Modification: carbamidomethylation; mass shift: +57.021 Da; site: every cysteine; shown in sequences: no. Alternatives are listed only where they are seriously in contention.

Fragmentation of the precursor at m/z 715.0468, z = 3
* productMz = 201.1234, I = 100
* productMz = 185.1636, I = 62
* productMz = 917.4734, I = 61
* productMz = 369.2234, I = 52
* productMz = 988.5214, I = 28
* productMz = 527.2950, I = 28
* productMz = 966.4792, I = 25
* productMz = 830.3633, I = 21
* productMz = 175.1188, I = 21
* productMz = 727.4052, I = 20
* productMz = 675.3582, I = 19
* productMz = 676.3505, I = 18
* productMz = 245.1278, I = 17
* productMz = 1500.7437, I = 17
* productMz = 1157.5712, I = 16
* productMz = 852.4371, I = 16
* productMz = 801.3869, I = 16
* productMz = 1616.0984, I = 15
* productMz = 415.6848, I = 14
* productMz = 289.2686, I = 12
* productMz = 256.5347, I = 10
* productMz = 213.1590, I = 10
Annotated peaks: 175.1188 [y1 +R] | 917.4734 [y8] | 988.5214 [y9 +A] | 1500.7437 [y13] | 213.1590 [b2 +VL] | 185.1636 [a2] | 830.3633 [int(PFWFDH)]
Likeliest peptide: VLPFWFDHIAPSIMEGKR
Confidence: 90%
Mods: none | Explained intensity: 37% | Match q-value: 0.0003 | Source protein: Phosphoglycerate mutase (TGGT1_297060, S7UKZ1) | Residues: 250-267 | Organism: Toxoplasma gondii | Order taken from the database: V1-L2, P3-W5, F6-I9, P11-K17

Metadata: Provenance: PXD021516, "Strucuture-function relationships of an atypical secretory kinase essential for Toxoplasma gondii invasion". The sample material stems from Toxoplasma gondii GT1. Toxoplasma gondii tachyzoites with the rhoptry kinase RON13 knocked down were compared with parental parasites. RON4 was immunoprecipitated and analysed by mass spectrometry to study the RON complex. The study aims to show how RON13 affects phosphorylation and invasion. Enzyme: trypsin. Acquisition was done on Q Exactive Plus.